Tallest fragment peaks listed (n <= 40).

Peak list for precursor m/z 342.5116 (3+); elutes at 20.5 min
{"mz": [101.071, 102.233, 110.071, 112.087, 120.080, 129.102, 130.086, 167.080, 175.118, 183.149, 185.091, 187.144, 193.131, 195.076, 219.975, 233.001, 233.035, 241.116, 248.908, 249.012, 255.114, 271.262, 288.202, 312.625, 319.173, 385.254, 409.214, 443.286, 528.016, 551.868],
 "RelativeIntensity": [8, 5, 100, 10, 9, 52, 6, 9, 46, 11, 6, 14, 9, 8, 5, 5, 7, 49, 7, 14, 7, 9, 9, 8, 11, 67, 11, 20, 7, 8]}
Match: KEMHDPLR
Estimated probability: 98%
Could also be: -
Modifications: none | Molecular formula: C43H72N14O13S | Calculated monoisotopic mass: 1024.5124 Da | Precursor mass error: +0.6 ppm | Explained intensity: 59% | Backbone bonds with an ion: 4 of 7 | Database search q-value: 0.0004 | From protein: Phosphate acetyltransferase (HMPREF9195_00377, A0AA87NUD3) | Order not fixed by the main ion series: K1-M3, H4-D5
Annotation: 175.118 [y1], 288.202 [y2], 385.254 [y3], 193.131 [y3++], 319.173 [y5++], 241.116 [b2-NH3], 255.114 [b4-NH3++], 312.625 [b5-NH3++], 110.071 [immonium H], 112.087 [immonium R-NH3]

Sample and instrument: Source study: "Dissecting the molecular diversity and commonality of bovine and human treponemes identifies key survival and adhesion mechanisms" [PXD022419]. Sample conditions: material: cell pellet. The proteins were cleaved with trypsin. These spectra were measured on Q Exactive.